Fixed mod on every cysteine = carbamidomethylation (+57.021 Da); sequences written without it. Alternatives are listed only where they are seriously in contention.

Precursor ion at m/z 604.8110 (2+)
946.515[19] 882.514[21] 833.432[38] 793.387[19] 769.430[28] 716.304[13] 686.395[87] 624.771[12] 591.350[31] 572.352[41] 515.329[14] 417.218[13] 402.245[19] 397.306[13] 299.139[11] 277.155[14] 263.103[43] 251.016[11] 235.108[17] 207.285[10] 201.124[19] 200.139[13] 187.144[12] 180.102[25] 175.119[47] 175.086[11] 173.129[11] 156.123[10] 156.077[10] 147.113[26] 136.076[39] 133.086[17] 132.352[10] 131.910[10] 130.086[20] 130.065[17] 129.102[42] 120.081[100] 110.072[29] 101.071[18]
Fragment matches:
101.07,Imm-Q
120.08,Imm-F
175.12,y1
235.11,a2
263.10,b2
402.25,y3
417.22,y7++
515.33,y4
572.35,y5
686.40,y6
769.43,y7-CH4SO
833.43,y7
882.51,y8-CH4SO
946.52,y8
What it could be: {"FDLM(ox)NGIQVR": 0.99}
Molecular formula: C52H85N15O16S | Calculated monoisotopic mass: 1207.6019 Da | Precursor mass error: +4.6 ppm | Intensity explained: 53% | Cleavages seen: 7 of 9 | Source protein: Possible iron-regulated short-chain dehydrogenase/reductase (Rv3224, O05842) | Location: 113-122 | Organism: Mycobacterium tuberculosis | Precursor neutral mass: 1207.607 Da

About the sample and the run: The study's record names Homo sapiens and Mycobacterium tuberculosis H37Rv. Recorded for this sample: material: exhaled breath condensate; extract: total protein, trypsin digest. Digestion was done with trypsin. Run on Q Exactive HF-X.